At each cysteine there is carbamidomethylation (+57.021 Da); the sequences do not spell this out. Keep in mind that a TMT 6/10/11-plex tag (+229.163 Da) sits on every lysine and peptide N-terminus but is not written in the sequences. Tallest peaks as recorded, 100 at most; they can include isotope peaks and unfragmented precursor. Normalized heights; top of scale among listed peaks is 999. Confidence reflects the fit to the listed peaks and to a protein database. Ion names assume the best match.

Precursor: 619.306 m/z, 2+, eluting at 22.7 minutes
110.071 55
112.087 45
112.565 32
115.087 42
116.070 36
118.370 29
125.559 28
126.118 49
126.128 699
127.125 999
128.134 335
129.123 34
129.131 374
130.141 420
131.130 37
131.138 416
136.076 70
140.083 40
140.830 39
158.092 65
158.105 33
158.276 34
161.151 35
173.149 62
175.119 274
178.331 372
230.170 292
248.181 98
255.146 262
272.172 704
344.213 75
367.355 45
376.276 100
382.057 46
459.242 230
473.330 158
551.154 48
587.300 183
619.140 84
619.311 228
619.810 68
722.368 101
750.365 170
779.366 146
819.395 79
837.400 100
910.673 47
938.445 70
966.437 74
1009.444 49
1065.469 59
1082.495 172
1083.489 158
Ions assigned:
175.119 → y1 +R
272.172 → y2 +P
779.366 → y7
344.213 → b1 +N
459.242 → b2 +D
587.300 → b4 +AG
750.365 → b5 +Y
837.400 → b6 +S
966.437 → b7 +E
158.092 → y1-NH3
255.146 → y2-NH3
819.395 → b6-H2O
722.368 → a5
938.445 → a7
112.087 → immonium R-NH3
136.076 → immonium Y
230.170 → tag ion
126.118 → reporter ion
126.128 → reporter ion
127.125 → reporter ion
128.134 → reporter ion
129.131 → reporter ion
130.141 → reporter ion
131.138 → reporter ion
Possible peptides:
  NDAGYSEPR	near certain
PTMs: only the fixed ones | Share of listed intensity explained: 73% | Backbone bonds with an ion: 7 of 8 | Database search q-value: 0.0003 | Protein match: Titin (TTN, Q8WZ42) | Residues: 29549-29557 | Protein's organism: Homo sapiens | Precursor neutral mass: 1236.597 Da

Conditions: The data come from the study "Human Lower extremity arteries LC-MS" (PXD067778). The sample analysed here came from Homo sapiens. Sample conditions: material: lower extremity artery. For digestion, trypsin was used. Which instrument and fragmentation? TripleTOF 5600 and HCD.